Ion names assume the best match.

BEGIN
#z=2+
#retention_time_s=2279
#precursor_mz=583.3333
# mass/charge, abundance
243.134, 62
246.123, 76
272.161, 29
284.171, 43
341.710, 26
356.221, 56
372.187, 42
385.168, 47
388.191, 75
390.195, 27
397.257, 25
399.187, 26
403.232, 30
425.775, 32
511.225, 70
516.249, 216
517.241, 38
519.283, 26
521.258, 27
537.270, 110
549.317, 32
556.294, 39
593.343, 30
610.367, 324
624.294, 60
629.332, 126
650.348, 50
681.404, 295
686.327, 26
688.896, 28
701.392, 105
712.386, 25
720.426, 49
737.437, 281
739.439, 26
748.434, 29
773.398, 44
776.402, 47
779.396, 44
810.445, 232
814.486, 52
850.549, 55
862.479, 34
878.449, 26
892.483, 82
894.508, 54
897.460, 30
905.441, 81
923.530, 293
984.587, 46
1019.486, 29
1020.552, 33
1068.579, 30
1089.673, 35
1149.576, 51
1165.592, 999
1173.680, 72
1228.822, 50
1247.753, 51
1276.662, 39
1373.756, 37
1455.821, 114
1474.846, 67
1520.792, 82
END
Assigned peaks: y5+ = 610.367, y6+ = 681.404, y7+ = 810.445, y8+ = 923.530, b2+ = 243.134, b3+ = 356.221, b5+ = 556.294, y5-NH3+ = 593.343
Candidate: LELEAPQLPR, very high
Modifications: none
Chemical formula: C52H88N14O16
Precursor mass error: +1.5 ppm
Explained intensity: 25%
Backbone bonds with an ion: 4 of 9
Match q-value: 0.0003

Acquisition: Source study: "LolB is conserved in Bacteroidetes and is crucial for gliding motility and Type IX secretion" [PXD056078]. Organism: Flavobacterium johnsoniae. The digestion used trypsin. Note that the instrument was timsTOF Pro.